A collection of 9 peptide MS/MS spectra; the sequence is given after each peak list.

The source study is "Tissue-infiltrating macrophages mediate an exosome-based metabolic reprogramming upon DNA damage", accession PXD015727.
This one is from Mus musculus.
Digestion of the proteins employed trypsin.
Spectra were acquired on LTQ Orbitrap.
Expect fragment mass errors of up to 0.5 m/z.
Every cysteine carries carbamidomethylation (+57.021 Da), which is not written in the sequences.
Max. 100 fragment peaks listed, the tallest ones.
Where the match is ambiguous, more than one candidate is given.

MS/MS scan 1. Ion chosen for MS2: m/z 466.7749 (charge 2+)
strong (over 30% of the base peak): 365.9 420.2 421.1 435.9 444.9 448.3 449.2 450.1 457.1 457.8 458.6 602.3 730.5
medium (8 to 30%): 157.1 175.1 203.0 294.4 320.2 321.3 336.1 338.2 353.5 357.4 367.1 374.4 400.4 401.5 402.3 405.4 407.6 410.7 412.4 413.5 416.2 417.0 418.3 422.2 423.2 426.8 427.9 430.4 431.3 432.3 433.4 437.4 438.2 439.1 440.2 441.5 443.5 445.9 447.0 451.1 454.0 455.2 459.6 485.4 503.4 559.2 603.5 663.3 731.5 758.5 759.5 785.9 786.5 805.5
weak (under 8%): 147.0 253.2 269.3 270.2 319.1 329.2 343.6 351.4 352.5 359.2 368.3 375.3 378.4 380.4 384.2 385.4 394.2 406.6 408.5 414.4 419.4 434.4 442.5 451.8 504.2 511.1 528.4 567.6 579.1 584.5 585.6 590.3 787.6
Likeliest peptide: TTKVEQVK, probability 99%
Error: +1.5 ppm; Matched intensity: 24%; Source protein: Phosphatidylinositol-3,5-bisphosphate 3-phosphatase MTMR6 (Mtmr6, Q8VE11)
Marked peaks: a2+ = 175.1; b2+ = 203.0; y6++ = 365.9; y3+ = 374.4; b4+ = 430.4; precursor-H2O++ = 457.8; y4+ = 503.4; y5+ = 602.3; y5+ iso1 = 603.5; y6+ = 730.5; y6+ iso1 = 731.5; b7+ = 786.5; b7+ iso1 = 787.6

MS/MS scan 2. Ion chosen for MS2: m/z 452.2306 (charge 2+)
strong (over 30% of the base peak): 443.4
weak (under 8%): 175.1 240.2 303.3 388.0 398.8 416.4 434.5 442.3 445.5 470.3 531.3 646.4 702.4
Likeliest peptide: EKDDIQR, probability 99%
Error: +1.0 ppm; Matched intensity: 88%; Source protein: Plastin-2 (Lcp1, Q61233)
Marked peaks: y1+ = 175.1; b2-H2O+ = 240.2; y2+ = 303.3; y6++ = 388.0; y3+ = 416.4; precursor-H2O++ = 443.4; b4-H2O+ = 470.3; y5+ = 646.4

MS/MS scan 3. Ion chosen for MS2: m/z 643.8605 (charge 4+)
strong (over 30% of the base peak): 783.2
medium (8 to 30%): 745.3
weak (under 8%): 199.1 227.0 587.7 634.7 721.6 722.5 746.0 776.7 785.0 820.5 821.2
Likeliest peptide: ILLANFLAQTEALM(ox)KGKLPEEAR, probability 90%
Error: +1.3 ppm; Matched intensity: 87%
Marked peaks: b2+ = 227.0; y19+++ = 721.6; y20+++ = 745.3; y21+++ = 783.2; y22+++ = 820.5

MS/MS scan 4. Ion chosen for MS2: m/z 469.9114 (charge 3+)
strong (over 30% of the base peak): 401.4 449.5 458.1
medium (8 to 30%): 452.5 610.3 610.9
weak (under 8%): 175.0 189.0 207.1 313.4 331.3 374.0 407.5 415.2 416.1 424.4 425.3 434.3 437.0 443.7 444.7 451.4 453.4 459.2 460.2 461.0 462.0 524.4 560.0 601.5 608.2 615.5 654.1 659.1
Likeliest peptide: TSTAQAGTSTAQKR, probability 90%
Error: +0.7 ppm; Matched intensity: 14%
Marked peaks: y9++ = 460.2; y10++ = 524.4; b13-H2O++ = 608.2; y12++ = 610.3; y13++ = 654.1

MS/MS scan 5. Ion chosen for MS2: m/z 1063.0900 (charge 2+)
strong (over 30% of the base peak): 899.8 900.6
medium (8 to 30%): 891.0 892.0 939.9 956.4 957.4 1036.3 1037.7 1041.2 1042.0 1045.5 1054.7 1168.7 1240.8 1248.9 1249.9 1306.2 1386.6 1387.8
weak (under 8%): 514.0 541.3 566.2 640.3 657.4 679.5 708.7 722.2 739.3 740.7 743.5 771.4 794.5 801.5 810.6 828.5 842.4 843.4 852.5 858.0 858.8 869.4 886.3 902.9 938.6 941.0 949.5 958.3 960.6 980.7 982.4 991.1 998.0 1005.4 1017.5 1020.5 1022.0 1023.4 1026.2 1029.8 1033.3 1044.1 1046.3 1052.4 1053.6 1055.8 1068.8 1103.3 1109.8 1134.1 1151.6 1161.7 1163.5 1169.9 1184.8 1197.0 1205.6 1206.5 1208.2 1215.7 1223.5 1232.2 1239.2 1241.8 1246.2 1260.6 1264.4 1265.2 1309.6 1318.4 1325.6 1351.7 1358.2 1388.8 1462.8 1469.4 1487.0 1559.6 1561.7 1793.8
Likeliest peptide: VLDPNTVFALVNYISFKGK, probability 99%
Error: +1.7 ppm; Matched intensity: 37%; Source protein: Alpha-1-antiproteinase (SERPINA1, P34955)
Marked peaks: y5+ = 566.2; b6+ = 640.3; b7-NH3+ = 722.2; b7+ = 739.3; y7+ = 842.4; y7+ iso1 = 843.4; b8-NH3+ = 869.4; b8+ = 886.3; y16++ = 899.8; y8+ = 956.4; b9+ = 957.4; b9+ iso1 = 958.3; b10-H2O+ = 1052.4; precursor-NH3++ = 1054.7; y10+ = 1168.7; y10+ iso1 = 1169.9; y12+ = 1386.6; y12+ iso1 = 1387.8; b16+ = 1793.8

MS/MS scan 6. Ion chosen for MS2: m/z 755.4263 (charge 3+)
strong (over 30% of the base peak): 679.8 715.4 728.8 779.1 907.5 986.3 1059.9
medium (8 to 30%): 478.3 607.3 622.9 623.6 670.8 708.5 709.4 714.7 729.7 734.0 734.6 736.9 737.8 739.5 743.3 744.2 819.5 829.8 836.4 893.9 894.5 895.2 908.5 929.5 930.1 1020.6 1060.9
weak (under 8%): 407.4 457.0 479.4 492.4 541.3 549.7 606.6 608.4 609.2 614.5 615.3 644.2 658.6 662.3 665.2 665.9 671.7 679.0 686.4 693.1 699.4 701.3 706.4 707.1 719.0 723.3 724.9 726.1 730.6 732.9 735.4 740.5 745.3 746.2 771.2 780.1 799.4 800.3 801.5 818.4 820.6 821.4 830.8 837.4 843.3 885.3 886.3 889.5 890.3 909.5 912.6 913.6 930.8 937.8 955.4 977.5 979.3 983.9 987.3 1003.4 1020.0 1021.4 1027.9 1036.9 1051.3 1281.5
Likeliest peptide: GLHHKILLANFLAQTEALM(ox)K, probability 99%
Error: +2.6 ppm; Matched intensity: 53%
Marked peaks: y4+ = 478.3; y4+ iso1 = 479.4; y5+ = 607.3; y5+ iso1 = 608.4; b11++ = 622.9; b12++ = 679.8; b6+ = 686.4; y6+ = 708.5; y6+ iso1 = 709.4; b13++ = 715.4; y19+++ = 736.9; b14++ = 779.1; y7-NH3+ = 819.5; b15++ = 829.8; y7+ = 836.4; y7+ iso1 = 837.4; y8-H2O+ = 889.5; b16++ = 893.9; y8+ = 907.5; y8+ iso1 = 908.5; b8+ = 912.6; b17++ = 929.5; b18++ = 986.3; y9+ = 1020.6; y9+ iso1 = 1021.4; b19++ = 1059.9

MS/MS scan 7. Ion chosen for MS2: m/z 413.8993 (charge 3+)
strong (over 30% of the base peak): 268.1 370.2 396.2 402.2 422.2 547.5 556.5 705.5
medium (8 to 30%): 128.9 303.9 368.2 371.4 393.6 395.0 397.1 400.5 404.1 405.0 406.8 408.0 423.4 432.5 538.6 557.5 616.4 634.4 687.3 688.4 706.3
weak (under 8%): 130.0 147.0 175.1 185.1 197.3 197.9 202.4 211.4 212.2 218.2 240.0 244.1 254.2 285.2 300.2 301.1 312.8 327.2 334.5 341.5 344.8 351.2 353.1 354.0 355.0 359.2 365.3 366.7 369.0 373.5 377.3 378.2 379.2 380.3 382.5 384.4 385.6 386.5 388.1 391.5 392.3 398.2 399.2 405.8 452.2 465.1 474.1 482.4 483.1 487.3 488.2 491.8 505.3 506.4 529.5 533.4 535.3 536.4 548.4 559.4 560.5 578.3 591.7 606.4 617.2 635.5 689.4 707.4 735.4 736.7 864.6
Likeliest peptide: RQHIAEKTEK, probability 99%
Error: +2.4 ppm; Matched intensity: 40%; Source protein: Protein Niban 2 (Niban2, Q8R1F1)
Marked peaks: b4++ or b2-NH3+ = 268.1; b2+ = 285.2; b5++ = 303.9; b6++ = 368.2; y3+ = 377.3; b3-H2O+ = 404.1; precursor-H2O+++ = 408.0; b3+ = 422.2; b7-H2O++ = 423.4; b7++ = 432.5; y4+ = 505.3; b4+ = 535.3; b4+ iso1 = 536.4; b9-H2O++ = 538.6; b9++ = 547.5; b5+ = 606.4; y5+ = 634.4; y5+ iso1 = 635.5; y6+ = 705.5; y6+ iso1 = 706.3; b6+ = 735.4

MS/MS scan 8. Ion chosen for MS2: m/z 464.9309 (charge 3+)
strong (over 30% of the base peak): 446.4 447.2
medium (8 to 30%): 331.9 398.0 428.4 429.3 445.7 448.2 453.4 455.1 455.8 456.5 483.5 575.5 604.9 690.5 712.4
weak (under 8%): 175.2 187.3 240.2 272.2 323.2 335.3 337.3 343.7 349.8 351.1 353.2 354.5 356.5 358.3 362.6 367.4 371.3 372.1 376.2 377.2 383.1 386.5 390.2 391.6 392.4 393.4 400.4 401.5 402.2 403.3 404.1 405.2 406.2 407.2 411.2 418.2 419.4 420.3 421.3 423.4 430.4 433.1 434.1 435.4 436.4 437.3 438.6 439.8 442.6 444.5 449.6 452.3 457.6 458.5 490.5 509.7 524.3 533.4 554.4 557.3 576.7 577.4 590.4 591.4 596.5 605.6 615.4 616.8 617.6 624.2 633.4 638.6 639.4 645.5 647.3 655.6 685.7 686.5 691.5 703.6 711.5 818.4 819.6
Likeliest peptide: VGRDYVQKAQTK, probability 99%
Error: +13.4 ppm; Matched intensity: 28%
Marked peaks: b4+ = 428.4; y4+ = 447.2; y4+ iso1 = 448.2; y8++ = 483.5; y5+ = 575.5; y5+ iso1 = 576.7; b6+ = 690.5; b6+ iso1 = 691.5; b7+ = 818.4; b7+ iso1 = 819.6

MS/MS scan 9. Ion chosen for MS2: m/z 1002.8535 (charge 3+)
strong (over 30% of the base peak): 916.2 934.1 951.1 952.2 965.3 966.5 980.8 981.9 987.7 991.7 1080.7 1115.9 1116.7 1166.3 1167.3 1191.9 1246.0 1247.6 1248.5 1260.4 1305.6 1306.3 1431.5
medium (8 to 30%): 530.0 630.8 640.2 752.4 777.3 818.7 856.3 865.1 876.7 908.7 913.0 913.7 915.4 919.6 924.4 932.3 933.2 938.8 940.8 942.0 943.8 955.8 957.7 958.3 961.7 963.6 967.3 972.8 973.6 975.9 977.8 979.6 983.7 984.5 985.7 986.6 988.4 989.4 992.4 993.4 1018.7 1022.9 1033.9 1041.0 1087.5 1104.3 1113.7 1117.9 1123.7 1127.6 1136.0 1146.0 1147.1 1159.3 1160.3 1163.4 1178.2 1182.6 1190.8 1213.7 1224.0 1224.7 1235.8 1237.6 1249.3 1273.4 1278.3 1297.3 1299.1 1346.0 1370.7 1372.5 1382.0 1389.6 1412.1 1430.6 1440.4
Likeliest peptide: GVLKDYTGEDVTPENFLAVLRGDAEAVK, probability 99%
Error: +1.4 ppm; Matched intensity: 22%; Source protein: Legumain (Lgmn, O89017)
Marked peaks: b7+ = 777.3; y16++ = 865.1; y26+++ = 951.1; y18++ = 965.3; y21++ = 1115.9; y22++ = 1166.3; b23++ = 1246.0; y23++ = 1247.6; y24++ = 1305.6; b25++ = 1346.0